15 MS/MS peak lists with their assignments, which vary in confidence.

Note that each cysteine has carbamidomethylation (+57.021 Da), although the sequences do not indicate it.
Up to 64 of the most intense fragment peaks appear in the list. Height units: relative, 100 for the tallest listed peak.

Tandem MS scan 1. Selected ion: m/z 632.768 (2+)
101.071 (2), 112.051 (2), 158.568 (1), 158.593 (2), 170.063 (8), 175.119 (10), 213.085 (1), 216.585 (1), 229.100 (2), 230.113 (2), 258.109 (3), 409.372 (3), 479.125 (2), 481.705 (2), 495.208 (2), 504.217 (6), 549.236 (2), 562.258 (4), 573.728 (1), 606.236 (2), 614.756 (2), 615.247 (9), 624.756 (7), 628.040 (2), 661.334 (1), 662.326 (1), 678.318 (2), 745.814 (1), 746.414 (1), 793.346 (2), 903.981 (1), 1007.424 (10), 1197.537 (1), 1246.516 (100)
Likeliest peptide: unidentified

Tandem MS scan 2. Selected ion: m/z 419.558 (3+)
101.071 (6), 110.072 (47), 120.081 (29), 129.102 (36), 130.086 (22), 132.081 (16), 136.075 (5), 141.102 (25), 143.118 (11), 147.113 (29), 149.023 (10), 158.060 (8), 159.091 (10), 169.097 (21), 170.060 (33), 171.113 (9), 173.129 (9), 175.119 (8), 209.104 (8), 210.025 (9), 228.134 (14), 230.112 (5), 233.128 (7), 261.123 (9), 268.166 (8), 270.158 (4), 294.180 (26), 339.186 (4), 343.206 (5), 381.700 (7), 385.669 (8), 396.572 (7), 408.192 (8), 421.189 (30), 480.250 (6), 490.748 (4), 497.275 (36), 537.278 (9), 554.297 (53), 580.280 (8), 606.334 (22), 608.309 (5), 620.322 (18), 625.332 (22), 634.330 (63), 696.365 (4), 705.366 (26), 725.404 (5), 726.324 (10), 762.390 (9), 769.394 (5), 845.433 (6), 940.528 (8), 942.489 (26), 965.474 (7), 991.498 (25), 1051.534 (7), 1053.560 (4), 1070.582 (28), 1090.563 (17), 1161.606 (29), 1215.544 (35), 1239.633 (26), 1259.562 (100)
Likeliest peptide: no reliable match

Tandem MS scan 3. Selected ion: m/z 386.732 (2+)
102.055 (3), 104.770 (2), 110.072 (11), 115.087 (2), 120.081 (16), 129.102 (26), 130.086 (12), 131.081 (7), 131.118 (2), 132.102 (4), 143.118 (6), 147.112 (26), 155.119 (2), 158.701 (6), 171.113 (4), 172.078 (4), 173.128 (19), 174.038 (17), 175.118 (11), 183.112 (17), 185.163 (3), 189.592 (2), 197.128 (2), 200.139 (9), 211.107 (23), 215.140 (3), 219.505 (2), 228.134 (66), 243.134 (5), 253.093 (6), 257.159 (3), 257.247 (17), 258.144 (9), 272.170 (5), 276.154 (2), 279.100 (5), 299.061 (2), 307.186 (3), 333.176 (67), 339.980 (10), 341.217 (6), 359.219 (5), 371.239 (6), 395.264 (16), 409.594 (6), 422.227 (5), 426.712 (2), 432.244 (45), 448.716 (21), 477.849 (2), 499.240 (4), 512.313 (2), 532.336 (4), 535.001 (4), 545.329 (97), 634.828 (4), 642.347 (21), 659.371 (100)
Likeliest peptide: LNLVGEK (0.95)
Labelled peaks: {"y(1)+ +K": 147.112, "y(2)+ +E": 276.154, "y(3)+ +G": 333.176, "y(4)+ +V": 432.244, "y(5)+ +L": 545.329, "y(6)+ +N": 659.371, "b(2)+ +LN": 228.134, "b(3)+ +L": 341.217, "y(1)-H2O+": 129.102, "y(1)-NH3+": 130.086, "y(2)-H2O+": 258.144, "y(6)-NH3+": 642.347, "b(2)-NH3+": 211.107, "a(2)+": 200.139, "immonium E": 102.055}

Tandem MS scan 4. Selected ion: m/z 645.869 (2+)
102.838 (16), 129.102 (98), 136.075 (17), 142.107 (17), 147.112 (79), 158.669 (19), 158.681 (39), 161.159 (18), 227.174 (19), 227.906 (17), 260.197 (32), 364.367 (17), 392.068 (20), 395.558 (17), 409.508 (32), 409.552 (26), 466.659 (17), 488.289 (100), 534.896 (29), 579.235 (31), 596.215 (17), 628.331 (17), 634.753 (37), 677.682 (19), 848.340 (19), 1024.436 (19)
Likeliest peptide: unidentified

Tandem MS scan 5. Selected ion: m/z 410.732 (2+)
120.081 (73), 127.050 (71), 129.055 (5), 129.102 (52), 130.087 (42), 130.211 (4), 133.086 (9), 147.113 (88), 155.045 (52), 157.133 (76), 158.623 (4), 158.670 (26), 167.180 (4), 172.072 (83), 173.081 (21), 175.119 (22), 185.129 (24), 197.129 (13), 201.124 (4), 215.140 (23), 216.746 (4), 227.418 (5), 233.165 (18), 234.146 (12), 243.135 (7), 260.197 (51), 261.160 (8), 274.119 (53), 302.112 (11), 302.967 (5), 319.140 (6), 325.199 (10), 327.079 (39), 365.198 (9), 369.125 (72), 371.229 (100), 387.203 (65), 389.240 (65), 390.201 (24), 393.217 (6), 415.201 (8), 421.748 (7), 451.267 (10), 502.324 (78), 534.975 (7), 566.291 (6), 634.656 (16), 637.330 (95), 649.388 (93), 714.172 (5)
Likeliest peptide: GNFLEIK (0.80)
Labelled peaks: {"y(1)+ +K": 147.113, "y(2)+ +I": 260.197, "y(3)+ +E": 389.240, "y(4)+ +L": 502.324, "y(5)+ +F": 649.388, "y(5)++": 325.199, "b(2)+ +GN": 172.072, "b(3)+ +F": 319.140, "y(1)-H2O+": 129.102, "y(1)-NH3+": 130.087, "y(3)-H2O+": 371.229, "b(2)-NH3+": 155.045, "b(3)-NH3+": 302.112, "b(4)-NH3+": 415.201, "LE-CO internal": 215.140, "FL-CO internal": 233.165, "LE internal": 243.135, "FL internal": 261.160, "FLE internal": 390.201, "immonium F": 120.081}

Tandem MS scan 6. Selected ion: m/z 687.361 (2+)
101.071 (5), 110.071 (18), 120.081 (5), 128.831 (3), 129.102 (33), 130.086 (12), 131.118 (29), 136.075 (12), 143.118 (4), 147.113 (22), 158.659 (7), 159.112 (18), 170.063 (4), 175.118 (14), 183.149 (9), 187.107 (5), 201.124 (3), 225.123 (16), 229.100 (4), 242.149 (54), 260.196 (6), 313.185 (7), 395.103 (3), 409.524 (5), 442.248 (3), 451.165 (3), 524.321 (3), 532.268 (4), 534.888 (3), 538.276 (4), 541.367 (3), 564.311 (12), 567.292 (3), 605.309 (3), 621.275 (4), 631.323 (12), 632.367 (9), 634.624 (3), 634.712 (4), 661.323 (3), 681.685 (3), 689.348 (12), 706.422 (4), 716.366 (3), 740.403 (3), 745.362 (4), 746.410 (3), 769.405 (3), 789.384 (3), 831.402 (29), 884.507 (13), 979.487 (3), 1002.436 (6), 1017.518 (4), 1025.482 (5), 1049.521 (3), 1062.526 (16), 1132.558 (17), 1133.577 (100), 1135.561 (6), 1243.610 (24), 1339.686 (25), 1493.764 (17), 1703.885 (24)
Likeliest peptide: unidentified

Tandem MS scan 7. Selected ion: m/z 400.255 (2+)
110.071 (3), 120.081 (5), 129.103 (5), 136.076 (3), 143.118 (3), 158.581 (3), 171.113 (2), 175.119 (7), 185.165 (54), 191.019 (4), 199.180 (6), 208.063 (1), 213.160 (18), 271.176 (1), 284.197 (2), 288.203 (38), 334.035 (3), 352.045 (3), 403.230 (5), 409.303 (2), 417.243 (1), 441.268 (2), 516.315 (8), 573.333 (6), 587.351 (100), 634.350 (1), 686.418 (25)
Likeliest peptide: IVALDLR (0.95)
Labelled peaks: {"y(1)+ +R": 175.119, "y(2)+ +L": 288.203, "y(3)+ +D": 403.230, "y(4)+ +L": 516.315, "y(5)+ +A": 587.351, "y(6)+ +V": 686.418, "b(2)+ +IV": 213.160, "b(3)+ +A": 284.197, "y(2)-NH3+": 271.176, "a(2)+": 185.165, "VA-CO internal": 143.118, "VA internal": 171.113}

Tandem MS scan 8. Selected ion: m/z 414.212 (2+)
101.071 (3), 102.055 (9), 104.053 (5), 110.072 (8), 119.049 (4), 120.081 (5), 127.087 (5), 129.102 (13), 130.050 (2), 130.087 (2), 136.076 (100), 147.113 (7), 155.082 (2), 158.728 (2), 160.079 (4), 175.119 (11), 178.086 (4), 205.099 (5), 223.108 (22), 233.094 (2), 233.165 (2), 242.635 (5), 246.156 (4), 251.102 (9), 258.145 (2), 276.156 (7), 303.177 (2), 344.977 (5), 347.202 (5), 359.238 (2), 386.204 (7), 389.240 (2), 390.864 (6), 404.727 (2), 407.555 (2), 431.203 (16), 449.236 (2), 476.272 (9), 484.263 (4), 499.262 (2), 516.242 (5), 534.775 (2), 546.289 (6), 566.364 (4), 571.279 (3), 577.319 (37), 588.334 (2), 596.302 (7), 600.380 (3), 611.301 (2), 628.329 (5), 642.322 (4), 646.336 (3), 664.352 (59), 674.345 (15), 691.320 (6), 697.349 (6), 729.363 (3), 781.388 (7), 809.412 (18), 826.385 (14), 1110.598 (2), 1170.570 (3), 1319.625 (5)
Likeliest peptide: YSTSLEK (0.98)
Labelled peaks: {"y(1)+ +K": 147.113, "y(2)+ +E": 276.156, "y(3)+ +L": 389.240, "y(4)+ +S": 476.272, "y(5)+ +T": 577.319, "y(6)+ +S": 664.352, "b(2)+ +YS": 251.102, "y(1)-H2O+": 129.102, "y(1)-NH3+": 130.087, "y(2)-H2O+": 258.145, "y(6)-H2O+": 646.336, "b(2)-H2O+": 233.094, "a(2)+": 223.108, "immonium E": 102.055, "immonium Y": 136.076}

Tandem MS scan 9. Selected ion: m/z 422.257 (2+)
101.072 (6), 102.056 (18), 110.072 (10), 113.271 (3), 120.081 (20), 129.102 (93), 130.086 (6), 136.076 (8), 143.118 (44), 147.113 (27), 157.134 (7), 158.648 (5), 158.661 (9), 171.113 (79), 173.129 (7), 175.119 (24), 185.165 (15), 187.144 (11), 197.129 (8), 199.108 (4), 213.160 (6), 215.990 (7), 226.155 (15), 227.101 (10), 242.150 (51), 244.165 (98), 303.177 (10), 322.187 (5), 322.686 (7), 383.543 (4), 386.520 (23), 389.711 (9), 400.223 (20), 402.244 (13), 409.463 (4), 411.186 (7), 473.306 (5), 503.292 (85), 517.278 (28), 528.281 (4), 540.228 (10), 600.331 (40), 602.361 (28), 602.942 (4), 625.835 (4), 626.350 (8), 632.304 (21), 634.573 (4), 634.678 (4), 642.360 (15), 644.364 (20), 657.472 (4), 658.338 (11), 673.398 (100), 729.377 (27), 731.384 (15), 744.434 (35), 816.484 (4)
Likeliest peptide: VAAVTVAGR (0.98)
Labelled peaks: {"y(1)+ +R": 175.119, "y(3)+ +AG": 303.177, "y(4)+ +V": 402.244, "y(5)+ +T": 503.292, "y(6)+ +V": 602.361, "y(7)+ +A": 673.398, "y(8)+ +A": 744.434, "b(2)+ +VA": 171.113, "b(3)+ +A": 242.150, "a(2)+": 143.118}

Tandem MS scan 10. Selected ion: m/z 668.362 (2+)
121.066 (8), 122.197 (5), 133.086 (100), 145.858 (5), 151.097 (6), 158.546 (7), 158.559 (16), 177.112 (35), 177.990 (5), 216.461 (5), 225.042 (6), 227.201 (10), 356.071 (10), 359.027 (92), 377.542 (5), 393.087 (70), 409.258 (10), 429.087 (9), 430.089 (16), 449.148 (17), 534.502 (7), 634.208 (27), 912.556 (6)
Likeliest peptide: unknown

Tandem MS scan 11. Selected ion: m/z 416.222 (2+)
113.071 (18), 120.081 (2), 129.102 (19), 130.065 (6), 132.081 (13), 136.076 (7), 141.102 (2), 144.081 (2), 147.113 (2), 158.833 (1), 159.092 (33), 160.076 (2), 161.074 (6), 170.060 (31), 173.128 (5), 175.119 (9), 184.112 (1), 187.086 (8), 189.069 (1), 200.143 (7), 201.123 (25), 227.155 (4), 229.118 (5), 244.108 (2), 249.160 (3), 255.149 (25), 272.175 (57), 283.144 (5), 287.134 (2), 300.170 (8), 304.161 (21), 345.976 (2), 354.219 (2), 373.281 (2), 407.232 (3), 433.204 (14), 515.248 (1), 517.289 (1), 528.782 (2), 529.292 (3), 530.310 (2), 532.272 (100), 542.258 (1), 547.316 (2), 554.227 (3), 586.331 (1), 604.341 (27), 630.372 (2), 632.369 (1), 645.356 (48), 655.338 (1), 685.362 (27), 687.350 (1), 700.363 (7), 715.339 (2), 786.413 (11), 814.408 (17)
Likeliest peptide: unassigned

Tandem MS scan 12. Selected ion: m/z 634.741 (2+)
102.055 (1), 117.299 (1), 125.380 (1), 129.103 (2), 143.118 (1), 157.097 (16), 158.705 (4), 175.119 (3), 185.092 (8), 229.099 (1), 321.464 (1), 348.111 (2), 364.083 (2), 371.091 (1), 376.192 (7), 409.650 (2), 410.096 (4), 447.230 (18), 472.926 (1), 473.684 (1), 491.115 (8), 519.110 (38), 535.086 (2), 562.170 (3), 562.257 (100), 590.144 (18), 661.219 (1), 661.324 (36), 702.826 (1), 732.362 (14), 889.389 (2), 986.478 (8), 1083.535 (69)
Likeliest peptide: no reliable match

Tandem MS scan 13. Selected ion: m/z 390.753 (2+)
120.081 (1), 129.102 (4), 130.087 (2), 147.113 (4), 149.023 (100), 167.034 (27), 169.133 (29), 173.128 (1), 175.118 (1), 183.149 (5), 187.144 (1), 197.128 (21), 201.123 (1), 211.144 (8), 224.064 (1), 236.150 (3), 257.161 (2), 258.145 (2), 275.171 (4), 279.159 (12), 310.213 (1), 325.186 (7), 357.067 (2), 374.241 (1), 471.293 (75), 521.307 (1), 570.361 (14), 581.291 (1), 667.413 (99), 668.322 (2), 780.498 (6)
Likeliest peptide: IPVPVQK (0.98)
Labelled peaks: {"y(1)+ +K": 147.113, "y(2)+ +Q": 275.171, "y(3)+ +V": 374.241, "y(4)+ +P": 471.293, "y(4)++": 236.150, "y(5)+ +V": 570.361, "y(6)+ +P": 667.413, "b(2)+ +IP": 211.144, "b(3)+ +V": 310.213, "y(1)-H2O+": 129.102, "y(1)-NH3+": 130.087, "y(2)-H2O+": 257.161, "y(2)-NH3+": 258.145, "a(2)+": 183.149, "p+": 780.498, "PV-CO internal": 169.133, "PV internal": 197.128, "PVQ internal": 325.186, "PVPVQ internal": 521.307}

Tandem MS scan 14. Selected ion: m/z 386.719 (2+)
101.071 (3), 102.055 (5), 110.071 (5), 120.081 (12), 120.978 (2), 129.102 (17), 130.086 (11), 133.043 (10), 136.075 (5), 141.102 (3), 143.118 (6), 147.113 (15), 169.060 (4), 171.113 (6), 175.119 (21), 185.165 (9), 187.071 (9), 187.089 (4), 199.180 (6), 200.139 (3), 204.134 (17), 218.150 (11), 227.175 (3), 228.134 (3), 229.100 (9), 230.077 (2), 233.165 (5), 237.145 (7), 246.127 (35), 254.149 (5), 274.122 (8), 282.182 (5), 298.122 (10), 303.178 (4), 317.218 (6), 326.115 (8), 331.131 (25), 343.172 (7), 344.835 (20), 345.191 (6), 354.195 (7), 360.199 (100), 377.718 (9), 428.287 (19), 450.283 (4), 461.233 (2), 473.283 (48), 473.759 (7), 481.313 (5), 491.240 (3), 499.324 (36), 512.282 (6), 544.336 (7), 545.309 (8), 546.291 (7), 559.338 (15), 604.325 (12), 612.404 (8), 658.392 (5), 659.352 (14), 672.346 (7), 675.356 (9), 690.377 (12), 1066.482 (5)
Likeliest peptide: EGLLGQR (0.85)
Labelled peaks: {"y(1)+ +R": 175.119, "y(2)+ +Q": 303.178, "y(3)+ +G": 360.199, "y(4)+ +L": 473.283, "y(4)++": 237.145, "b(2)+ +EG": 187.071, "y(3)-NH3+": 343.172, "b(2)-H2O+": 169.060, "a(1)+": 102.055, "p-H2O++": 377.718, "immonium Q": 101.071}

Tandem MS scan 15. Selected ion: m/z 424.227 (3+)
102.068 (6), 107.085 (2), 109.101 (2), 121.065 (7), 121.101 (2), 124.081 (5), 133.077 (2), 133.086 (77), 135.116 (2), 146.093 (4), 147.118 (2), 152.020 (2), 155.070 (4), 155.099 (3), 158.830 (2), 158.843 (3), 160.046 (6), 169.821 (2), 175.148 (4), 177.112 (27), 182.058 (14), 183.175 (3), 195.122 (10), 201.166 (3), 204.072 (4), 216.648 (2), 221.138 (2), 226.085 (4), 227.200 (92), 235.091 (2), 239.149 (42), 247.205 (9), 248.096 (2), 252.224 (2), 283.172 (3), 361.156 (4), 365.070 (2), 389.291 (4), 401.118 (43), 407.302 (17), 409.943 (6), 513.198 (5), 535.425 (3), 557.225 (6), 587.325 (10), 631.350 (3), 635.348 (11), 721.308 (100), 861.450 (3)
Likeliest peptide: unknown

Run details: Sample organism: Homo sapiens. Digestion enzyme: trypsin. Mass spectrometer: Q Exactive Plus. Charge deconvolution was applied to those fragments whose charge was readable.